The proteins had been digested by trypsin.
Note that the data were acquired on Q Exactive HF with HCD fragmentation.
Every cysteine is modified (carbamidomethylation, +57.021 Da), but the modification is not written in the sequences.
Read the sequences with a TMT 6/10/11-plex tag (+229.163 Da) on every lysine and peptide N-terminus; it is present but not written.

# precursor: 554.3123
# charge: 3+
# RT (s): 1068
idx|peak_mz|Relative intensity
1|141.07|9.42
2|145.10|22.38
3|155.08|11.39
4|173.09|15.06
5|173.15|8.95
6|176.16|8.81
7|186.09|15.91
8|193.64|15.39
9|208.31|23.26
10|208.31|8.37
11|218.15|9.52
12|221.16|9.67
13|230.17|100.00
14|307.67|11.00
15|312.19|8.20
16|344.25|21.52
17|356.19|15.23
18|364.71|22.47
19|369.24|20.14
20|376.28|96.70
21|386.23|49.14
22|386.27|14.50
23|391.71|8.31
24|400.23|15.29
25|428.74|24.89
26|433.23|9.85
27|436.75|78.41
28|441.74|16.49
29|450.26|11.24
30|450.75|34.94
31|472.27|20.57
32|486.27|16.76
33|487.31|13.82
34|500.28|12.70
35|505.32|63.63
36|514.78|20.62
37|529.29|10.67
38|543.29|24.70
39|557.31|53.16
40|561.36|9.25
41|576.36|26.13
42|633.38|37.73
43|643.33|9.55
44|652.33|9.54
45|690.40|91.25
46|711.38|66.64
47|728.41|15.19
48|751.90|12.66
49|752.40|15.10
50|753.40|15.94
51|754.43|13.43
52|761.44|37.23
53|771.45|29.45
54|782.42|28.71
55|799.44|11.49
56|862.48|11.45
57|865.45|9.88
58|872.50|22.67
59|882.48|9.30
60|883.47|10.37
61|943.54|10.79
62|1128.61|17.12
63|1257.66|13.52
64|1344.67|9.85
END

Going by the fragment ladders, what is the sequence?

Charge 3+ and m/z 554.3123 put the neutral mass of the precursor at 1659.915 Da.

y ladder as read from the C-terminus, with water plus a proton (19.018) as the base:
y1 376.28: +357.26 = K(+229.16)
y2 505.32: +129.04 = E
y3 576.36: +71.04 = A
y4 633.38: +57.02 = G
y5 690.40: +57.02 = G
y6 761.44: +71.04 = A
y7 862.48: +101.04 = T
What remains between the final y ion and the whole peptide (MH+)? 798.44 = residues not identified by this step

In the b series, reading runs from the N-terminus and begins at a proton (1.007):
b1 386.27: +385.26 = R with the terminal +229.16
b? 728.41: +342.14 = residues not identified by this step
b? 799.44: +71.03 = A

Together the steps give R{342.14}ATAGGAEK, with each open stretch written as its mass.

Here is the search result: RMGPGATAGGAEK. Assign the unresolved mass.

The gap of 342.14 is MGPG, calculated 342.136.
Whole peptide: calculated 1659.913 Da, measured 1659.915.

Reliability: 99%
Peak assignments:
145.10 internal-AT-CO
155.08 internal-GP
173.09 internal-AT
186.09 internal-AGG
193.64 b1^2
230.17 cleaved tag
356.19 b5-NH3^2
364.71 b5^2
376.28 y1
386.27 b1
391.71 b6-NH3^2
400.23 b6^2
441.74 b7-H2O^2
450.75 b7^2
486.27 b8^2
487.31 y2-H2O
500.28 b2-NH3
505.32 y2
514.78 b9^2
543.29 b10^2
557.31 b3-NH3
576.36 y3
633.38 y4
643.33 b12^2
690.40 y5
711.38 b5-NH3
728.41 b5
761.44 y6
771.45 a6
782.42 b6-NH3
799.44 b6
862.48 y7
882.48 b7-H2O
883.47 b7-NH3